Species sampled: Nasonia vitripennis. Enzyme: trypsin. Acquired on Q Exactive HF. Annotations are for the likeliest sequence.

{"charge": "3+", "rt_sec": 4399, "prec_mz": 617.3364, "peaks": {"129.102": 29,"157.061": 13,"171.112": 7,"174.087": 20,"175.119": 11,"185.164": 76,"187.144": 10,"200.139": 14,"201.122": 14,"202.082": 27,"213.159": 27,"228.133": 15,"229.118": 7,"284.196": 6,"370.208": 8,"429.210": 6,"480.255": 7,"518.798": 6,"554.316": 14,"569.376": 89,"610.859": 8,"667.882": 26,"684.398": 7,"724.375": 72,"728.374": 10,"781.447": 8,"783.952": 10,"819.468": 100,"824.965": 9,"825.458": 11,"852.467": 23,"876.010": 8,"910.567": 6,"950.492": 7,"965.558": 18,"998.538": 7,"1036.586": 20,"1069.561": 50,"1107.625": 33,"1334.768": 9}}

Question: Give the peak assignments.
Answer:
y1 +R	175.119
y4 +FTG	480.255
y6 +PF	724.375
y7 +K	852.467
y8 +I	965.558
y9 +A	1036.586
y9^2	518.798
y10 +A	1107.625
y10^2	554.316
y11^2 +I	610.859
y12 +N	1334.768
y12^2	667.882
y14^2 +NI	781.447
y15^2 +S	824.965
b2 +NS	202.082
b10	998.538
a2	174.087
internal NIAA	370.208
internal SNIN	429.210

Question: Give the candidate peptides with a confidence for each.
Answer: NSSNINIAAIKPFFTGR
Reliability: very high

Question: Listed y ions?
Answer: y1, y4, y6, y7, y8, y9, y10, y11, y12, y14 and y15.

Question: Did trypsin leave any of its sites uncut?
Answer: Zero.